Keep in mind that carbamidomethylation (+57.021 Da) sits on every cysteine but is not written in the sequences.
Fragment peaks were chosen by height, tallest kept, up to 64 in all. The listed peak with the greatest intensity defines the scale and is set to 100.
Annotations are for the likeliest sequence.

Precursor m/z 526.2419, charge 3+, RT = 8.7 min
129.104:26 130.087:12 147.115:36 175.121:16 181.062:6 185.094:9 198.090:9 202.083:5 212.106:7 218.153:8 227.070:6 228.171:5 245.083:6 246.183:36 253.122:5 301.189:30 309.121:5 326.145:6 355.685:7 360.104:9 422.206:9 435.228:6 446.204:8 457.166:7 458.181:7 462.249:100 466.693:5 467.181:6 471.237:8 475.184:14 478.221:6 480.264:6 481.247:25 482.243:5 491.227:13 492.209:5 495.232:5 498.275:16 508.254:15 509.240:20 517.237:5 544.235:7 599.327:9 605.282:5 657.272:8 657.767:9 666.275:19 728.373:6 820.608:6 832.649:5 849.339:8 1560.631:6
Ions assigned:
  147.12 y1
  246.18 y2
  605.28 y5
  849.34 y7
  471.24 b4
  599.33 b5
  728.37 b6
  422.21 b7^2
  544.24 b9^2
  666.28 b11^2
  129.10 y1-18
  130.09 y1-17
  228.17 y2-18
  355.69 b6-18^2
  478.22 b8-17^2
  657.27 b11-18^2
  657.77 b11-17^2
  360.10 int. DED
Call: QRGEKEDEDEDVK 0.99
Modified residues: none | Elemental formula: C62H101N19O29 | Calculated monoisotopic mass: 1575.7013 Da | Error: +1.7 ppm | Share of listed intensity explained: 36% | Source protein: A-kinase anchor protein 8 (AKAP8, O43823) | Order not fixed by the main ion series: Q1-E4, E10-D11

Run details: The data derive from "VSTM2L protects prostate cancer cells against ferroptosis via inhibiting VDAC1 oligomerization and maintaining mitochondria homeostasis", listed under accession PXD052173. The sample under study is from Homo sapiens. Sample details: strain: LNCaP; material: cells; health: prostate cancer; genotype: overexpression of 3xFlag-VSTM2L; treatment: anti-Flag pull-down of VSTM2L; extract: anti-Flag immunoprecipitate, gel bands. Cleavage enzyme: trypsin. Setup: Q Exactive HF, HCD.